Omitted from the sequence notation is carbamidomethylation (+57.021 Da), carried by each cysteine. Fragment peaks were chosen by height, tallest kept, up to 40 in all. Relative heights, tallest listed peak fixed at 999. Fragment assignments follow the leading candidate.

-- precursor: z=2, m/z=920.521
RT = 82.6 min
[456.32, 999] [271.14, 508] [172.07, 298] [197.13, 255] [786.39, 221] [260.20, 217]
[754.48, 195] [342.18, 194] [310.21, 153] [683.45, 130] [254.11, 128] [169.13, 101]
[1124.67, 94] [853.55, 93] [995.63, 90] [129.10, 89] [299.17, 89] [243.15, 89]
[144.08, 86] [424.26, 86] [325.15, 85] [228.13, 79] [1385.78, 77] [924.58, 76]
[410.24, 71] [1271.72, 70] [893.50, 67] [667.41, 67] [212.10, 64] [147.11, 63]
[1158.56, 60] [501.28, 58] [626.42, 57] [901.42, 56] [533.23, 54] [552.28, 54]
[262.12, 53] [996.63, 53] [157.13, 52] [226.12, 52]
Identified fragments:
| m/z | ion |
|---|---|
| 129.10 | y1-H2O |
| 144.08 | a2 |
| 147.11 | y1 |
| 169.13 | PV-CO internal |
| 172.07 | b2 |
| 197.13 | PV internal |
| 228.13 | LN internal |
| 243.15 | a3 |
| 254.11 | b3-NH3 |
| 260.20 | y2 |
| 262.12 | NF internal |
| 271.14 | b3 |
| 299.17 | ALN internal |
| 310.21 | IPV internal |
| 325.15 | b4-NH3 |
| 342.18 | b4 |
| 456.32 | y4 |
| 552.28 | b6-NH3 |
| 626.42 | y6 |
| 683.45 | y7 |
| 754.48 | y8 |
| 853.55 | y9 |
| 924.58 | y10 |
| 1124.67 | y12 |
| 1385.78 | y14 |
Possible identities: {"NGVALNFEAAVAGGIPVIK": 0.99}
Modified residues: none | Share of listed intensity explained: 79% | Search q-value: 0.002 | Protein: Homoserine dehydrogenase (SAMN04488557_1552, A0A1I7NCB0) | Precursor neutral mass: 1839.027 Da | Residues the ladder does not order: N1-G2, N6-F7, E8-A9, G14-I15, P16-V17

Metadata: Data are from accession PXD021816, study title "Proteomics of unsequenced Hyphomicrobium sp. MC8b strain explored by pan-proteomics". Sampled organism(s): Hyphomicrobium sp. MC8b. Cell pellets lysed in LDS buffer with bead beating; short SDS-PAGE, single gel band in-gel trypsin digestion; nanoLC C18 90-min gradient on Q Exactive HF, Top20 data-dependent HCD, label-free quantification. Conditions of this sample: strain: MC8b; material: cells; medium: mineral minimal medium; time: exponential phase; genome: PRJEB40967. Digestion enzyme: trypsin. Instrument for these spectra: Q Exactive HF.